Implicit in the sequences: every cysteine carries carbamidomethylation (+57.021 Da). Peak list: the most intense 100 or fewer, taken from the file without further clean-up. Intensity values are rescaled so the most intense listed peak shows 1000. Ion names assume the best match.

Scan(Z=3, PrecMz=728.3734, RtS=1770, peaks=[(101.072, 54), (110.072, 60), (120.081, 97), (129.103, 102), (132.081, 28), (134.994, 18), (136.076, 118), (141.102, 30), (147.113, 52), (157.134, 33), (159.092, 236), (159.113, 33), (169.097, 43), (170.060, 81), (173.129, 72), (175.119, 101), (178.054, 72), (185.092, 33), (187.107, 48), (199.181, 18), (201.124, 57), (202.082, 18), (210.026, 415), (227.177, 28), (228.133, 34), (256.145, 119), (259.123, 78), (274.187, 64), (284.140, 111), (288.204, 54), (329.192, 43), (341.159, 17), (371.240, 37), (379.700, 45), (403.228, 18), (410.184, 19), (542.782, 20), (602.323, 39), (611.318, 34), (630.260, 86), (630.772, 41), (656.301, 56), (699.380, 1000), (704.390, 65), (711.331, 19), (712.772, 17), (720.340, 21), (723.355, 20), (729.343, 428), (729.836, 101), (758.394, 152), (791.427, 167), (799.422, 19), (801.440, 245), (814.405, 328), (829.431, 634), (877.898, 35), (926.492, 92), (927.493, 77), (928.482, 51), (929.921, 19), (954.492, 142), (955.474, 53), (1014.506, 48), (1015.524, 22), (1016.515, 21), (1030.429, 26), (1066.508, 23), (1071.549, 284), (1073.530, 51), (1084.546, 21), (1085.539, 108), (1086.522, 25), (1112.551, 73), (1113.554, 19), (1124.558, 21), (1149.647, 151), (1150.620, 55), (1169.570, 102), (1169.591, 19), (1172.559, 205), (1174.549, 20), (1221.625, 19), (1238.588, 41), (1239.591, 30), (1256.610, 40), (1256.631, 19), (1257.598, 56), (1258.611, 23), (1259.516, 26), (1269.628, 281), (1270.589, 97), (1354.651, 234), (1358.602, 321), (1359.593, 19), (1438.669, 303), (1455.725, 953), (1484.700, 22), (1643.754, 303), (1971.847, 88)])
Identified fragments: 175.119: y1+ | 274.187: y2+ | 403.228: y3+ | 602.323: y5+ | 699.380: y6+ | 814.405: y7+ | 1014.506: y9+ | 1071.549: y10+ | 1257.598: y11+ | 1354.651: y12+ | 329.192: b3+ | 758.394: b7+ | 379.700: b7++ | 829.431: b8+ | 926.492: b9+ | 1112.551: b10+ | 1169.591: b11+ | 1256.610: b12+ | 1484.700: b14+ | 955.474: b18++ | 1238.588: b12-H2O+ | 801.440: a8+ | 341.159: internal-PWG | 656.301: internal-PWGSID | 101.072: Imm-Q | 120.081: Imm-F | 159.092: Imm-W | 927.493: b9+ M+1 | 1113.554: b10+ M+1 | 1239.591: b12-H2O+ M+1 | 1258.611: y11+ M+1
Candidate: ATRPGFQAPWGSIDPAQEVR
Confidence: firm, 99%
PTMs: none
Chemical formula: C97H147N29O29
Calculated monoisotopic mass: 2182.0919 Da
Error: +2.9 ppm
Matched intensity: 40%
Protein's organism: Acanthamoeba castellanii
Neutral mass: 2182.098 Da

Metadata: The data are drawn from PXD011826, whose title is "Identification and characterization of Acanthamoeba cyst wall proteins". The sample is from Acanthamoeba castellanii str. Neff. Conditions of this sample: strain: Neff; material: purified mature cyst walls. For digestion, trypsin was used.